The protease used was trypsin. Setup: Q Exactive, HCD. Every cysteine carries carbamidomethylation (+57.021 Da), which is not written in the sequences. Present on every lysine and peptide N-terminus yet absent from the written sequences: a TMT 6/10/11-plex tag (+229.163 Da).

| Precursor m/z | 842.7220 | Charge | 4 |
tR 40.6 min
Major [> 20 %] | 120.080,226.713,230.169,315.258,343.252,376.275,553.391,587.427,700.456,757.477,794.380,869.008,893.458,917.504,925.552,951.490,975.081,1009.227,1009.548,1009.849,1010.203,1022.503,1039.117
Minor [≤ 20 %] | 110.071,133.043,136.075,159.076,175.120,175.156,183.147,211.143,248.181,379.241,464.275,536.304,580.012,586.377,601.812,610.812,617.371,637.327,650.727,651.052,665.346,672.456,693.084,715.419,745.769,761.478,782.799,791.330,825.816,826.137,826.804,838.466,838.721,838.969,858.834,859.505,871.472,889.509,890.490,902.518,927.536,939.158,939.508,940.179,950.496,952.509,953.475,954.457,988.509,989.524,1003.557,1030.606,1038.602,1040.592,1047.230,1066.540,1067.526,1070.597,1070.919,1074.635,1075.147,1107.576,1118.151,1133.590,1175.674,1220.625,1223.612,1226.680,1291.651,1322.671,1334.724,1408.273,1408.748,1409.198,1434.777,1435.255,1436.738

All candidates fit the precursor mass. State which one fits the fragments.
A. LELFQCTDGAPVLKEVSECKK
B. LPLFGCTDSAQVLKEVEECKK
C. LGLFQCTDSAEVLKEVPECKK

The answer is LPLFGCTDSAQVLKEVEECKK, option B. The matched b and y ions number 3 for A, 23 for B and 5 for C.

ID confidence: 98%
Fragment annotation:
  120.08 F immonium
  133.04 C(cam) immonium
  230.17 tag ion
  315.26 a1
  343.25 b1
  376.28 y1
  553.39 b3
  586.38 int KEV
  617.37 y9³⁺
  672.46 a4
  693.08 y11³⁺
  700.46 b4
  715.42 int KEVE
  745.77 y13³⁺
  757.48 b5
  838.47 precursor-NH3⁴⁺
  838.72 precursor-NH3⁴⁺ M+1
  838.97 precursor-NH3⁴⁺ M+2
  869.01 y8²⁺
  889.51 a6
  917.50 b6
  925.55 y9²⁺
  939.16 y18³⁺
  939.51 y18³⁺ M+1
  975.08 y10²⁺
  1009.23 y20³⁺
  1009.55 y20³⁺ M+1
  1030.61 y11-NH3²⁺
  1039.12 y11²⁺
  1074.64 y12²⁺
  1075.15 y12²⁺ M+1
  1118.15 y13²⁺
  1133.59 b8
  1175.67 y14²⁺
  1220.63 b9
  1291.65 b10
  1334.72 y17²⁺
  1408.27 y18²⁺